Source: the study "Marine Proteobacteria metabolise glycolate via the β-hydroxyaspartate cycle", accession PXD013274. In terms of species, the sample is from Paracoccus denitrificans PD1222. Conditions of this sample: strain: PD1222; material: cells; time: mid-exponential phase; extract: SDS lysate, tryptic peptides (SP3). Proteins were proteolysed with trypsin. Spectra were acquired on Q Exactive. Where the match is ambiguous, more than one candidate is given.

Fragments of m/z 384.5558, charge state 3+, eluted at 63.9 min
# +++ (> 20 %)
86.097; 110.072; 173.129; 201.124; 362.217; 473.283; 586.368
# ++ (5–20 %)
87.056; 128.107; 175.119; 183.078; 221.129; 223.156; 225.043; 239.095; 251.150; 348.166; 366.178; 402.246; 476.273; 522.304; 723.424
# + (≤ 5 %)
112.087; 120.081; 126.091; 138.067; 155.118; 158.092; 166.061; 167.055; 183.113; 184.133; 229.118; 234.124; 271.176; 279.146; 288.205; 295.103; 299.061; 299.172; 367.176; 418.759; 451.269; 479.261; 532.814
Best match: SLDLHLANLR (very high)
Modifications: none; Formula: C50H86N16O15; Theoretical neutral mass: 1150.6459 Da; Error: -0.2 ppm; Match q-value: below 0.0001; Source protein: Uncharacterized protein (Pden_2758, A1B5P8); Residues: 75-84; Order not shown by the fragments: none
Assignments: a(2) (173.129), Imm-H (110.072), y(5) (586.368), Imm-L/I (86.097), y(6)^2+ (362.217), y(4) (473.283), b(2) (201.124), DLH internal (366.178), LH internal (251.150), y(8)^2+ (476.273), y(6) (723.424), Imm-N (87.056), y(1) (175.119), LH-CO internal (223.156), y(3) (402.246), y(7)^2+ (418.759), LDLH internal (479.261), LD internal (229.118), y(1)-NH3 (158.092), y(2)-NH3 (271.176), y(9)^2+ (532.814), b(2)-H2O (183.113), LAN internal (299.172), y(2) (288.205), Imm-R-NH3 (112.087)